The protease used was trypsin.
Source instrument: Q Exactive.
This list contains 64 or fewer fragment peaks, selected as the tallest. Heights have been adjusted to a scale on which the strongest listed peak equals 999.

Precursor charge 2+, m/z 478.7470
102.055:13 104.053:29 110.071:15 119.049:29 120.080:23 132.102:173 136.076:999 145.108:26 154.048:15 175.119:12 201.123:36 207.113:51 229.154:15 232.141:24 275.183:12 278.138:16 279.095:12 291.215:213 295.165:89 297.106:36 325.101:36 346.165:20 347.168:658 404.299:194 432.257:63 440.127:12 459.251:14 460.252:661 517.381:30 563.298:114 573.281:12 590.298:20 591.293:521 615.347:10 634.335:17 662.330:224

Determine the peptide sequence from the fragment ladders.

Precursor (2+) at m/z 478.7470: neutral mass 955.479 Da.

b ions, from the N-terminus, starting at a proton (1.007):
b1 232.141: +231.134 = S with the terminal +144.10
b2 347.168: +115.027 = D
b3 460.252: +113.084 = L/I
b4 591.293: +131.041 = M
b5 662.330: +71.037 = A
The last b ion falls 276.15 short of MH+ minus water, which corresponds to a gap that could be L/I + Y

What the steps support is [iTRAQ4plex]-SDLMA[276.15]; they leave the rest open. Mass does not tell L from I, so L stands for either.

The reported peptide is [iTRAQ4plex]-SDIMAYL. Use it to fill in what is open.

276.15: YL, 276.147 by calculation
Whole peptide: calculated 955.481 Da, measured 955.479.

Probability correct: 0.98
Identified fragments:
- 136.076: immonium Y
- 460.252: b3+
- 347.168: b2+
- 591.293: b4+
- 662.330: b5+
- 132.102: y1+
- 563.298: a4+
- 295.165: y2+
- 432.257: a3+
- 104.053: immonium M
- 145.108: intact tag
- 232.141: b1+
- 634.335: a5+
- 573.281: b4-H2O+